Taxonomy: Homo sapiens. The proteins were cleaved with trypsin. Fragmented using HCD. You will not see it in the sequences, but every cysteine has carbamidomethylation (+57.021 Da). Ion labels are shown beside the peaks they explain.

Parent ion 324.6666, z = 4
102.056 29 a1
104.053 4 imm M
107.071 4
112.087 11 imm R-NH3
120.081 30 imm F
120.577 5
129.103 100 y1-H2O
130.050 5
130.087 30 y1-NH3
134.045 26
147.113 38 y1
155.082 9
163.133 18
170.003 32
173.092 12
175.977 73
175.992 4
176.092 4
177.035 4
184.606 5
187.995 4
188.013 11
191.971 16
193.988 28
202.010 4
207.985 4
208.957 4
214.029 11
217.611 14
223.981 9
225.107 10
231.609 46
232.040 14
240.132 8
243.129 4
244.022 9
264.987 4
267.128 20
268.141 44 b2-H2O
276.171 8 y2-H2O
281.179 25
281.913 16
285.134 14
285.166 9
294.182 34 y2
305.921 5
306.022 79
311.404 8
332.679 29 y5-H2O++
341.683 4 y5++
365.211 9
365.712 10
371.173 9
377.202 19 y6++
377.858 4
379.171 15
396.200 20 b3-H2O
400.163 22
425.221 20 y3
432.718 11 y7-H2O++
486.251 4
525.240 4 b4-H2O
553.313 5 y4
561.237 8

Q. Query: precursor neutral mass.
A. 1294.637 Da, from (m/z − 1.00728) × 4.

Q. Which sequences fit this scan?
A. ERQEAEKMFK
ID confidence: 0.99
Runners-up: n/a